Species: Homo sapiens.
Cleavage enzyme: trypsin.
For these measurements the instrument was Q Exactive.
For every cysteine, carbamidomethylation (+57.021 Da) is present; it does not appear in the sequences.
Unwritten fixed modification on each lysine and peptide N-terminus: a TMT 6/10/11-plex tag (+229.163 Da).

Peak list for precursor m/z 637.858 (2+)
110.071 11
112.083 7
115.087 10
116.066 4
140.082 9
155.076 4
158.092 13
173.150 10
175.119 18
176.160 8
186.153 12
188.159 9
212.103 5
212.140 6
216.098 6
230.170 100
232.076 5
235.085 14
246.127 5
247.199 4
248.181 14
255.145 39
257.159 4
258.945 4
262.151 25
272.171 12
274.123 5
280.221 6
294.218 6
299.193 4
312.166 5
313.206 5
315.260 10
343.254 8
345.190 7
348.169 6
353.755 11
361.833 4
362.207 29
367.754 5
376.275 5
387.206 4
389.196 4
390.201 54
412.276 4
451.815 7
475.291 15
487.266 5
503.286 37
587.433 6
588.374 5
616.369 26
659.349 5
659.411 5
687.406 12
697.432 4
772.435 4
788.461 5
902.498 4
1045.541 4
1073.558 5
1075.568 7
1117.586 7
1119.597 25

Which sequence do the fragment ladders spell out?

Taking the precursor at m/z 637.858 with its charge of 2+, we get a neutral mass of 1273.701 Da.

y ladder as read from the C-terminus, with water plus a proton (19.018) as the base:
y1 175.119: +156.101 = R
y2 272.171: +97.052 = P
y? 487.266: +215.095 = tentatively N + T, or Q + S, order unknown
y? 659.349: +172.083 = tentatively A + T, order unknown
y? 772.435: +113.086 = L/I
Gap between the last y ion and the whole peptide (MH+): 502.27 = tentatively C(+57.02) + L/I, or S + W, after taking off the terminal +229.16, order unknown

Reading the b ions from the N-terminus, with a proton (1.007) as the start:
b1 390.201: +389.194 = C(+57.02) with the terminal +229.16
b2 503.286: +113.085 = L/I
b3 616.369: +113.083 = L/I
b4 687.406: +71.037 = A
b5 788.461: +101.055 = T
b? 902.498: +114.037 = a gap consistent with N, or G + G
Step from the last b ion to MH+ less water: 354.20 = a gap that this step does not resolve

Joining the ladders at b 902.498 and y 272.171: 101.05 = T

What the steps support is CLLAT[114.037]TPR; they leave the rest open. Any L could be I.

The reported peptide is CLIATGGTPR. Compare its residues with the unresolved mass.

114.037 = GG (calculated 114.043)
Whole peptide: calculated 1273.702 Da, measured 1273.701.

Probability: 99%
Explained peaks:
- 158.092: y1-NH3
- 175.119: y1
- 216.098: internal TGG
- 230.170: intact tag
- 255.145: y2-NH3
- 272.171: y2
- 362.207: a1
- 390.201: b1
- 475.291: a2
- 487.266: y5
- 503.286: b2
- 588.374: a3
- 616.369: b3
- 659.349: y7
- 659.411: a4
- 687.406: b4
- 772.435: y8
- 788.461: b5
- 902.498: b7